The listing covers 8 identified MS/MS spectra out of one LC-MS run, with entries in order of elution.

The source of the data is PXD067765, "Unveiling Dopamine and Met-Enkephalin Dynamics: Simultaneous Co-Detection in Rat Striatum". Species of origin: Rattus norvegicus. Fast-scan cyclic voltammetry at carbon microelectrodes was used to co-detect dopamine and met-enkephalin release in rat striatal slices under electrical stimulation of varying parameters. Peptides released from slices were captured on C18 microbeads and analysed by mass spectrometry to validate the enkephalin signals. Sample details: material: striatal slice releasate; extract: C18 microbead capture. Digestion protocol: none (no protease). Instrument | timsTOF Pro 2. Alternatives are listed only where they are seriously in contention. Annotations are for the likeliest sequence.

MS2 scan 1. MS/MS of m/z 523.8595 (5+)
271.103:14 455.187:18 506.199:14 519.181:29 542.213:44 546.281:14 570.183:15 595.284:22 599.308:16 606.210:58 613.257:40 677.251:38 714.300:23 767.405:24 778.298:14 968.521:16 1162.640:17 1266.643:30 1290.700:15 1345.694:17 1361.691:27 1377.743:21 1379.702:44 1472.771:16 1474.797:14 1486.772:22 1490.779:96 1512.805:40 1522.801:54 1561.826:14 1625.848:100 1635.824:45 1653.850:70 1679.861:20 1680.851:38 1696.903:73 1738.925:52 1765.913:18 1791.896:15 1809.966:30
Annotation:
- 271.103: y2+
- 455.187: y4-CH4SO+
- 519.181: y4+
- 542.213: y5-CH4SO+
- 606.210: y5+
- 613.257: y6-CH4SO+
- 677.251: y6+
- 714.300: y7-CH4SO+
- 778.298: y7+
- 1472.771: b13-H2O+
- 1490.779: b13+
- 1625.848: a14+
- 1635.824: b14-H2O+
- 1653.850: b14+
Likeliest peptide: [Acetyl]-ASQKRPSQRHGSKYLATASTM[Oxidation]DH (confidence 90%)
Mods: acetylation on the N-terminus and oxidation on M21
Monoisotopic mass: 2614.2670 Da
Bonds covered: 7 of 22
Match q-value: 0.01

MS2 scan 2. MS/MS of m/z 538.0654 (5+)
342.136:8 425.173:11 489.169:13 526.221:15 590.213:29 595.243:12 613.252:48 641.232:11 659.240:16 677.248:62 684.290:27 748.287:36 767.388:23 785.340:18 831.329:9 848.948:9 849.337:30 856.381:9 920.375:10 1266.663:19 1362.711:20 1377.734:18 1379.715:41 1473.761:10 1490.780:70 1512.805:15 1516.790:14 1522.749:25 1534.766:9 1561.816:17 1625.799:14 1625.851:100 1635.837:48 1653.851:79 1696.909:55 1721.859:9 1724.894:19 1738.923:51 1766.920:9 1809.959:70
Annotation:
- 342.136: y3+
- 425.173: y8++
- 489.169: y4+
- 526.221: y5-CH4SO+
- 590.213: y5+
- 613.252: y6-CH4SO+
- 659.240: y6-H2O+
- 677.248: y6+
- 684.290: y7-CH4SO+
- 748.287: y7+
- 785.340: y8-CH4SO+
- 831.329: y8-H2O+
- 849.337: y8+
- 856.381: y9-CH4SO+
- 920.375: y9+
- 1362.711: b12+
- 1473.761: b13-NH3+
- 1490.780: b13+
- 1625.851: a14+
- 1635.837: b14-H2O+
- 1653.851: b14+
- 1738.923: a15+
- 1766.920: b15+
Likeliest peptide: [Acetyl]-ASQKRPSQRHGSKYLATASTM[Oxidation]DHA (confidence 90%)
Mods: acetylation on the N-terminus and oxidation on M21
Monoisotopic mass: 2685.3041 Da
Bonds covered: 10 of 23
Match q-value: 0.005

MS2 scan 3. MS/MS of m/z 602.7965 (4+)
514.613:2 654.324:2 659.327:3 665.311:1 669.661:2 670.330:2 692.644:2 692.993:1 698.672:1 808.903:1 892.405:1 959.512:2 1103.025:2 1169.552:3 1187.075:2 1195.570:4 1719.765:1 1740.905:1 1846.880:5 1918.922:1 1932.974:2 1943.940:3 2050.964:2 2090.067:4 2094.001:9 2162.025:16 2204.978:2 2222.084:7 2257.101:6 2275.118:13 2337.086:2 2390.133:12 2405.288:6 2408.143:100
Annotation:
- 659.327: b7+
- 669.661: y17+++
- 698.672: y18+++
- 959.512: y8+
- 1103.025: y19-NH3++
- 1918.922: b17+
- 2094.001: y18+
- 2162.025: b19+
- 2222.084: y19+
- 2257.101: b20-H2O+
- 2275.118: b20+
- 2337.086: y20+
- 2408.143: prec+
Likeliest peptide: ADKSGLSREFDQDRKANDKLD (confidence 90%)
Mods: none
Monoisotopic mass: 2407.1728 Da
Bonds covered: 9 of 20
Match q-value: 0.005

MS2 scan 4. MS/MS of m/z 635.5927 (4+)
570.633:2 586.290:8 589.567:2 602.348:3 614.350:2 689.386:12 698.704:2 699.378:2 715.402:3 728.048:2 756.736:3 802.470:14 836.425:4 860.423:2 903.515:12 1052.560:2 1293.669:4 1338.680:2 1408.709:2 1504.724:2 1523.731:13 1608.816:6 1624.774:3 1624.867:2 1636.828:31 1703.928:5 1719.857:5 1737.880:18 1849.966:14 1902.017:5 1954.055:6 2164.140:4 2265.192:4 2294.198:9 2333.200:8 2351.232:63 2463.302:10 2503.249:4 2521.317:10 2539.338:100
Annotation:
- 586.290: b5+
- 602.348: y6+
- 689.386: y7+
- 698.704: b18+++
- 699.378: b6+
- 802.470: y8+
- 836.425: b7+
- 860.423: b15-H2O++
- 903.515: y9+
- 1293.669: b11+
- 1408.709: b12+
- 1523.731: b13+
- 1608.816: a14+
- 1636.828: b14+
- 1703.928: y16+
- 1719.857: b15-H2O+
- 1737.880: b15+
- 1954.055: y18+
- 2164.140: b19-NH3+
- 2294.198: b20+
- 2333.200: b21-H2O+
- 2351.232: b21+
- 2539.338: prec+
Likeliest peptide: GEKRDLHSKNKDDLTLSRSLGLG (confidence 99%)
Mods: none
Monoisotopic mass: 2538.3514 Da
Bonds covered: 13 of 22
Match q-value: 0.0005

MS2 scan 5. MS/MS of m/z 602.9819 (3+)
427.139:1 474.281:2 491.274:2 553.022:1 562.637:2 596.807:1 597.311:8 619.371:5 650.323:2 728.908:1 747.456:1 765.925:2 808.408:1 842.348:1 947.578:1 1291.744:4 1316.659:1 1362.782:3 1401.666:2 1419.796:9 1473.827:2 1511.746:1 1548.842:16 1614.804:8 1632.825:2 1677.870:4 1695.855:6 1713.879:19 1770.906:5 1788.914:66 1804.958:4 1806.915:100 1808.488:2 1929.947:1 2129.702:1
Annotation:
- 427.139: b4-H2O+
- 491.274: y5+
- 597.311: prec-NH3+++
- 619.371: y6+
- 650.323: b12-NH3++
- 747.456: y7+
- 765.925: y15-H2O++
- 808.408: b15-NH3++
- 842.348: b8-H2O+
- 947.578: y9+
- 1291.744: y12+
- 1316.659: b12+
- 1362.782: y13+
- 1419.796: y14+
- 1548.842: y15+
- 1614.804: b15-H2O+
- 1632.825: b15+
- 1677.870: y16+
- 1713.879: b16-H2O+
- 1806.915: prec+
Likeliest peptide: EEEGASKEVTKKTSKVG (confidence 99%)
Mods: none
Monoisotopic mass: 1805.9371 Da
Bonds covered: 10 of 16
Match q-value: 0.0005

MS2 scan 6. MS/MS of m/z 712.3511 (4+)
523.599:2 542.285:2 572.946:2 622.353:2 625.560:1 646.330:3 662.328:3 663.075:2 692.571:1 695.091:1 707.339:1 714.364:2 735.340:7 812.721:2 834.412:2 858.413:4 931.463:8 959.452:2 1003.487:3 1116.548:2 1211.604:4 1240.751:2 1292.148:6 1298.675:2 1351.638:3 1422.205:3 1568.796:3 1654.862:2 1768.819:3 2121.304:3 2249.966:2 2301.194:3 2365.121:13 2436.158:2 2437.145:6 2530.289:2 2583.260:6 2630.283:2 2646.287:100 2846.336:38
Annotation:
- 622.353: int PLAPKD
- 662.328: y22++++
- 735.340: y6+
- 812.721: y20+++
- 834.412: y7+
- 931.463: y8+
- 2365.121: y19+
- 2436.158: y20+
- 2646.287: y22+
- 2846.336: prec+
Likeliest peptide: AEPLAPKDQKDWFIEM[Oxidation]PVESKKDE (confidence 90%)
Mods: oxidation on M16
Monoisotopic mass: 2845.3844 Da
Bonds covered: 6 of 23
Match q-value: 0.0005

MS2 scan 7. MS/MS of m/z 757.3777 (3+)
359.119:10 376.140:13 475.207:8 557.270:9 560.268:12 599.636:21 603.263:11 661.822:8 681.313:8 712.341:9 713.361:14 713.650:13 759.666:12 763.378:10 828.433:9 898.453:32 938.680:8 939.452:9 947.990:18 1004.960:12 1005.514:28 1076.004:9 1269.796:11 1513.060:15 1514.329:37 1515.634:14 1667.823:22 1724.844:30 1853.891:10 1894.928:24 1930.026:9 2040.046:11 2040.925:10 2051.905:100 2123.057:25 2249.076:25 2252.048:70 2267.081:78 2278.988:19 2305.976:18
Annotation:
- 359.119: y4-NH3+
- 376.140: y4+
- 475.207: y5+
- 557.270: b5-H2O+
- 603.263: y7+
- 712.341: b6+
- 713.361: b13++
- 898.453: b17++
- 939.452: b18-NH3++
- 947.990: b18++
- 1667.823: b15+
- 1724.844: b16+
- 1894.928: b18+
- 2123.057: b21+
Likeliest peptide: YARPSHPPPDPPILEGAVGGNE (confidence 90%)
Mods: none
Monoisotopic mass: 2269.1127 Da
Bonds covered: 7 of 21
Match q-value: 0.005

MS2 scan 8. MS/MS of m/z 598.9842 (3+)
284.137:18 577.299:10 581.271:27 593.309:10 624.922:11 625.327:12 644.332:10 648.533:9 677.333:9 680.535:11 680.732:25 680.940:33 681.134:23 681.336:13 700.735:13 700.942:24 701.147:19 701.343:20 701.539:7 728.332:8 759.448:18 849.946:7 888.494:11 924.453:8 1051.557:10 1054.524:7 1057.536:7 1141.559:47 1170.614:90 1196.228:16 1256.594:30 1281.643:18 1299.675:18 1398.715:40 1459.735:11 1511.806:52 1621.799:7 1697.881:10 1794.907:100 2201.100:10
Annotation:
- 284.137: b2+
- 577.299: y11-NH3++
- 593.309: prec-NH3+++
- 625.327: b5+
- 759.448: y7+
- 888.494: y8+
- 1170.614: y11+
- 1281.643: y12-H2O+
- 1299.675: y12+
- 1398.715: y13+
- 1511.806: y14+
- 1697.881: y15+
Likeliest peptide: PWIVEPGQEAKRGINT (confidence 90%)
Mods: none
Monoisotopic mass: 1793.9424 Da
Bonds covered: 7 of 15
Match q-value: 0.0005